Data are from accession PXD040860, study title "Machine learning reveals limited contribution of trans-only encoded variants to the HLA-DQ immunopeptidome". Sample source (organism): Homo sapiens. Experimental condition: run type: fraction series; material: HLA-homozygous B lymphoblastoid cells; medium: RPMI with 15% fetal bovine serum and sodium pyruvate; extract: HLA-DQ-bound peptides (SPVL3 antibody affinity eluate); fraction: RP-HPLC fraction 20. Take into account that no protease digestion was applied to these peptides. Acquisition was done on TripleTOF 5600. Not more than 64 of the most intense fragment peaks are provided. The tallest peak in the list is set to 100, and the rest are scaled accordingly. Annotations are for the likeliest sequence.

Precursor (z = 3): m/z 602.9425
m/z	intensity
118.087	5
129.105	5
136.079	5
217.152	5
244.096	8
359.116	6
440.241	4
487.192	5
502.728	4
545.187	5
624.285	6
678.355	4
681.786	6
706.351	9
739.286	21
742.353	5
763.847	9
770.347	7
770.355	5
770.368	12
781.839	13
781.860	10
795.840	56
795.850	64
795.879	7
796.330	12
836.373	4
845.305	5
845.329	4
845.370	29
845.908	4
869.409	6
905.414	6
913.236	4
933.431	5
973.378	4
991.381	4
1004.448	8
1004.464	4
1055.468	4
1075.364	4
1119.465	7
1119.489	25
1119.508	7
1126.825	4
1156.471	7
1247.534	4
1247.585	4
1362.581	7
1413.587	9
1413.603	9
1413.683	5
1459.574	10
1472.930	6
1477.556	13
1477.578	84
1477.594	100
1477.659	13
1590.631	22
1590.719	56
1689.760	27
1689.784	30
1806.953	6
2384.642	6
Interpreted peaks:
118.087: y(1)
217.152: y(2)
487.192: int HYAD
502.728: b(8)++
681.786: b(11)++
706.351: b(6)-CH4SO
739.286: b(12)++
742.353: a(6)
770.347: b(6)
795.840: b(13)++
836.373: b(14)-H2O++
845.370: b(14)++
869.409: b(7)-CH4SO
905.414: a(7)
933.431: b(7)
1004.448: b(8)
1119.489: b(9)
1247.534: b(10)
1362.581: b(11)
1413.587: b(12)-CH4SO
1459.574: b(12)-H2O
1477.594: b(12)
1689.760: b(14)
Proposed sequence: KEVM(ox)EHYADQDDLVV (0.98)
Modified residues: oxidation on M4; Molecular formula: C77H119N19O29S; Mass error: -4.7 ppm; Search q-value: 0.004; Organism: Homo sapiens; Stretches of unproven order: K1-H6